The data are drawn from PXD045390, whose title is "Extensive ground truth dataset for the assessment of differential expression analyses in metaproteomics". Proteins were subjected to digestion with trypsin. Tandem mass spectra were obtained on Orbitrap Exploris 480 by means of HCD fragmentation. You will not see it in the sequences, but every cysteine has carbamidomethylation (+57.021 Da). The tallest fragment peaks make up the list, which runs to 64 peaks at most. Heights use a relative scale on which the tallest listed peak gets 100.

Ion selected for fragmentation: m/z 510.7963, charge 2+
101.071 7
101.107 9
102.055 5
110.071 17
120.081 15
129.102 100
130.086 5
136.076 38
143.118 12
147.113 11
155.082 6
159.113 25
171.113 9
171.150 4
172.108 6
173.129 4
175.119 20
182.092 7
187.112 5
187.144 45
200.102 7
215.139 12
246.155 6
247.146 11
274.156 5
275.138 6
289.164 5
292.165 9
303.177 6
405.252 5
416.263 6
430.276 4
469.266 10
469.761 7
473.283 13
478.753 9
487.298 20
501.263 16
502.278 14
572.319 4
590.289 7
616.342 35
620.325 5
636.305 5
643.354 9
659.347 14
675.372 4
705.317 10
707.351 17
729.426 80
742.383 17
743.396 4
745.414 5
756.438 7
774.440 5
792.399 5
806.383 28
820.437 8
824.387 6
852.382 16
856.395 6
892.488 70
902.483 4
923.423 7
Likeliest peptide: KYLEAIGAR
ID confidence: very strong, 99%
Close rivals: -
Modifications: none
Calculated mass: 1019.5764 Da
Precursor error: +1.6 ppm
Matched intensity: 37%
Bonds covered: 8 of 8
Precursor neutral mass: 1019.578 Da
Peak identities: 101.11 [a1], 102.06 [imm. E], 136.08 [imm. Y], 175.12 [y1], 246.16 [y2], 274.16 [b2-H2O], 275.14 [b2-NH3], 292.17 [b2], 303.18 [y3], 405.25 [b3], 416.26 [y4], 487.30 [y5], 502.28 [precursor-NH3 2+], 616.34 [y6], 729.43 [y7], 892.49 [y8]
Probably co-isolated: VAFDAESQR (2+, m/z 511.74): 171.11 [b2], 590.29 [y5], 705.32 [y6], 852.38 [y7], 923.42 [y8]